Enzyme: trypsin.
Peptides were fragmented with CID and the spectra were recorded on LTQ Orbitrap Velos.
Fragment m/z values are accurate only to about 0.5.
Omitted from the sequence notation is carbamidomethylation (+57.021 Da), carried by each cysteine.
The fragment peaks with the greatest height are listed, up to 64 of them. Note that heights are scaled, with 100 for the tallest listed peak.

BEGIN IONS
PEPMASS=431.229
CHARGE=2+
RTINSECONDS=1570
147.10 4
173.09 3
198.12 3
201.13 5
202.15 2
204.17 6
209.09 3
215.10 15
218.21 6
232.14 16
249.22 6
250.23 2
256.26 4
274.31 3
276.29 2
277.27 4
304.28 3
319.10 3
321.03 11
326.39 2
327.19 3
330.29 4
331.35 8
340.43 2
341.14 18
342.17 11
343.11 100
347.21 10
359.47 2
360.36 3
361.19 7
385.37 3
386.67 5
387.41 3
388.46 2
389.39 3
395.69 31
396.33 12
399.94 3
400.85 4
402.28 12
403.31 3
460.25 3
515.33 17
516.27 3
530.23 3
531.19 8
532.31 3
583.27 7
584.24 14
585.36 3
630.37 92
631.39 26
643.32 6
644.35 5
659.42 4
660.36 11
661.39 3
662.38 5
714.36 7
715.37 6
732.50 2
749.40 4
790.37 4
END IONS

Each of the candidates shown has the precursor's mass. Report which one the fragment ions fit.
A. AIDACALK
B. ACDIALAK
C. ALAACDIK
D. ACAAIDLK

ACDIALAK, listed as B. Matching the b and y ions to the spectrum gives 6 for A, 14 for B, 6 for C and 6 for D.

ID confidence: 0.99
Assigned peaks: 147.10: y1, 201.13: y2-NH3, 204.17: a2, 215.10: b2-NH3, 218.21: y2, 232.14: b2, 319.10: a3, 331.35: y3, 347.21: b3, 395.69: y7^2, 402.28: y4, 403.31: y4 13C, 460.25: b4, 515.33: y5, 516.27: y5 13C, 531.19: b5, 532.31: b5 13C, 630.37: y6, 631.39: y6 13C, 644.35: b6, 715.37: b7, 790.37: y7